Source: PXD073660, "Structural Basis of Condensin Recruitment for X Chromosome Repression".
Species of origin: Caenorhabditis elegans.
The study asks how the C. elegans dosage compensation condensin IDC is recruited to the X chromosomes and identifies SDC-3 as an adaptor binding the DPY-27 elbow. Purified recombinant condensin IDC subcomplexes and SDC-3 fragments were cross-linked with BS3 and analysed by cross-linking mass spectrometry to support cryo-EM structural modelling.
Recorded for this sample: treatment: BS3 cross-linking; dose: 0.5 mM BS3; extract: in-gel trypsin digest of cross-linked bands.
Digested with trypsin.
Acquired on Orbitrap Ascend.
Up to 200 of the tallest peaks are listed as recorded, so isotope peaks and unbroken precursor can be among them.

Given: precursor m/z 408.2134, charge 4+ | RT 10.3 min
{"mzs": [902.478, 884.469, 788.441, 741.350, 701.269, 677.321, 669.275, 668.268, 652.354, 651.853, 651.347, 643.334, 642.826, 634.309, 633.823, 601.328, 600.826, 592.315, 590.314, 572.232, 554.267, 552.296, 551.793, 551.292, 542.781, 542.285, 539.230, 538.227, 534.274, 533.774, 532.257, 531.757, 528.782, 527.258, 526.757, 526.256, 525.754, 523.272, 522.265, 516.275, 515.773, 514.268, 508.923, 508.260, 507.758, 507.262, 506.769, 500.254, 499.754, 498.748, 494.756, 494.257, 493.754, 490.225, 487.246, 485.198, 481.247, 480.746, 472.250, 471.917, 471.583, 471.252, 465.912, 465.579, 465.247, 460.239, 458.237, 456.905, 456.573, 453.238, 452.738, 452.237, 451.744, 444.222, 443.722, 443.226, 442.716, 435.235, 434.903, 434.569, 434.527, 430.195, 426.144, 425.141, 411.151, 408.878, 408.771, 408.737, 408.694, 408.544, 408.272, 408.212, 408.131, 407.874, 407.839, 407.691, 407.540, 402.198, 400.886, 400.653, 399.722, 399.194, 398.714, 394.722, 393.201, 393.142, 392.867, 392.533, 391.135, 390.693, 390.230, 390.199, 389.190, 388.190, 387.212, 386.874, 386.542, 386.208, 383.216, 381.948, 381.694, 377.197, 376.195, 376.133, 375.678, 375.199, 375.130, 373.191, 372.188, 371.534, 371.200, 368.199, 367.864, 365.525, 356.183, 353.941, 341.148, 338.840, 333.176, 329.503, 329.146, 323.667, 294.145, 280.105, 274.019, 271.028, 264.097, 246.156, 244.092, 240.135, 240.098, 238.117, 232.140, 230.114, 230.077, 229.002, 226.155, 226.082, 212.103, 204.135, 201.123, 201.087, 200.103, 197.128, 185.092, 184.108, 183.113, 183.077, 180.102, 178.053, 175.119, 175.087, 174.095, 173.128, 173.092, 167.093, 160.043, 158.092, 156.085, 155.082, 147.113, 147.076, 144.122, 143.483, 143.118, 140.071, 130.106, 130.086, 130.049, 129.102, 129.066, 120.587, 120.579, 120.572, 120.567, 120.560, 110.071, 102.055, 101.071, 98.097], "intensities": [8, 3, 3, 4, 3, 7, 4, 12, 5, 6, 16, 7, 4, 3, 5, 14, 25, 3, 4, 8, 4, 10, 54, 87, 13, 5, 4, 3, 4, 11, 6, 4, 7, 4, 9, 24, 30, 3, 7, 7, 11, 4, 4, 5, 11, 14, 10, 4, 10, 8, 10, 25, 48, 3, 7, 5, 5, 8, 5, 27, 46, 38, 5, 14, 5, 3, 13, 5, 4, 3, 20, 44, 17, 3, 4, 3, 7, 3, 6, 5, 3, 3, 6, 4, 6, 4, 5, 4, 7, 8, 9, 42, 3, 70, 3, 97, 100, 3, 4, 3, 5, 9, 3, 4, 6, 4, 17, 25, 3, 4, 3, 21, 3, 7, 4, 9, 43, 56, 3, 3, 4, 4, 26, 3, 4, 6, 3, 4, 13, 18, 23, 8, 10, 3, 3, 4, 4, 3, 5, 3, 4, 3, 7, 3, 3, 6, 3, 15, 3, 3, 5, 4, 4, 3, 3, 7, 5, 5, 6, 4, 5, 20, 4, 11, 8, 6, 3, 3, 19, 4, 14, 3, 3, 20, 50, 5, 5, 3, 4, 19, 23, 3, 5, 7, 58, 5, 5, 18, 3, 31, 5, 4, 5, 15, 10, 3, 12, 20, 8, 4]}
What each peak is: {"551.292": "y9++", "386.208": "y6-NH3++", "551.793": "y9++ M+1", "173.092": "a2+", "408.212": "p++++", "129.102": "y1-H2O+", "600.826": "y10++", "147.113": "y1+", "390.199": "y3+", "201.087": "b2+", "102.055": "imm. E", "130.086": "y1-NH3+", "451.744": "y7++", "651.347": "y11++", "507.262": "y8-NH3++", "601.328": "y10++ M+1", "372.188": "y3-H2O+", "515.773": "y8++", "552.296": "y9++ M+2", "367.864": "y9+++", "506.769": "y8-H2O++", "368.199": "y9+++ M+1", "902.478": "y7+", "101.071": "imm. Q", "516.275": "y8++ M+1", "651.853": "y11++ M+1", "434.903": "y11+++ M+1", "652.354": "y11++ M+2", "167.093": "y2++", "434.569": "y11+++", "130.106": "y1-H2O+ M+1", "542.285": "y9-H2O++", "333.176": "y2+", "400.886": "y10+++", "394.722": "y6++", "373.191": "y3-H2O+ M+1", "329.146": "b3+", "174.095": "a2+ M+1", "183.077": "b2-H2O+", "788.441": "y6+", "402.198": "a4+", "592.315": "y10-NH3++", "435.235": "y11+++ M+2", "443.226": "y7-NH3++", "884.469": "y7-H2O+", "430.195": "b4+"}
Candidates, best first:
  AEQTVAQNKNRGE[Carbamidomethyl]K (prob. 0.50)
  AEQTVAQNK[Carbamidomethyl]NRGEK (prob. 0.25)
Too few site-determining ions to place the modification firmly.
Neutral mass: 1628.824 Da